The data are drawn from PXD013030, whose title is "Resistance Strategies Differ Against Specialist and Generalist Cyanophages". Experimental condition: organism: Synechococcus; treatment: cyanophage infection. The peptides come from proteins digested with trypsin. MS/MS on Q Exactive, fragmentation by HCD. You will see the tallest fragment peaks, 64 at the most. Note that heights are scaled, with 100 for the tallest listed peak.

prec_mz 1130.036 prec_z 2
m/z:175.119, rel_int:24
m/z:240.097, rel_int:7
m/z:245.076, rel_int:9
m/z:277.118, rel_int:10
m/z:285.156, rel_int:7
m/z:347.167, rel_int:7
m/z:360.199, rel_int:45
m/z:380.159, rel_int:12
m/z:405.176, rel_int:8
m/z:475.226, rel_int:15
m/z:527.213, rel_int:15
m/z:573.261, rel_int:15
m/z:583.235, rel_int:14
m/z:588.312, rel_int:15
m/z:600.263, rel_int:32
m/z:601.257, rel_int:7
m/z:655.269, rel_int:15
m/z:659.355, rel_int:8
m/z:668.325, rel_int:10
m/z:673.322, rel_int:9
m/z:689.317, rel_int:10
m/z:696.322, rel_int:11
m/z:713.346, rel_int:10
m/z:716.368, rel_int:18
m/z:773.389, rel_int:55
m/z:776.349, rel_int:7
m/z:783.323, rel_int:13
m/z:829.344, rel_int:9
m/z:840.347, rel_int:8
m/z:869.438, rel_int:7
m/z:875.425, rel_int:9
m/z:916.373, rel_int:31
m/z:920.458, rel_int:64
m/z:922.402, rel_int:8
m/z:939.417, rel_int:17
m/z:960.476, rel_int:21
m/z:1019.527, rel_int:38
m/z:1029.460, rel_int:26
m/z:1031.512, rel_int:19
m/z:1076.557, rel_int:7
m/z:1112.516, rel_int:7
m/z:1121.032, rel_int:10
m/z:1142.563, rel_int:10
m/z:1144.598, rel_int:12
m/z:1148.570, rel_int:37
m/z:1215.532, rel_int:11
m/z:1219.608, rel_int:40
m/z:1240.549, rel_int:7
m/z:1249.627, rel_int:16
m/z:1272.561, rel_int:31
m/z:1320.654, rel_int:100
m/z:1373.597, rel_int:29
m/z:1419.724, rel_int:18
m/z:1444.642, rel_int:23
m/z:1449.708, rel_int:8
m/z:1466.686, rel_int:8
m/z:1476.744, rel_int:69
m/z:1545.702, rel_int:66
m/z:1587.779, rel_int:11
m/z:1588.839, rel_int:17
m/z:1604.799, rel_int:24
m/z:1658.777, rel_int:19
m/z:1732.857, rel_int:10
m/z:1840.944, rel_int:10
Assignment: YSFEQQGVTAEVFGGALDGQR
Match confidence: 99%
Elemental formula: C99H147N27O34
Peak labels: 175.119 [y1] | 277.118 [internal-FE] | 285.156 [internal-QGV] | 360.199 [y3] | 380.159 [b3-18] | 405.176 [internal-FEQ] | 475.226 [y4] | 527.213 [b4] | 588.312 [y5] | 655.269 [b5] | 716.368 [y7] | 773.389 [y8] | 840.347 [b7] | 920.458 [y9] | 922.402 [b8-17] | 939.417 [b8] | 1019.527 [y10] | 1121.032 [precursor-18^2+] | 1148.570 [y11] | 1219.608 [y12] | 1240.549 [b11] | 1320.654 [y13] | 1419.724 [y14] | 1476.744 [y15] | 1587.779 [y16-17] | 1604.799 [y16] | 1732.857 [y17]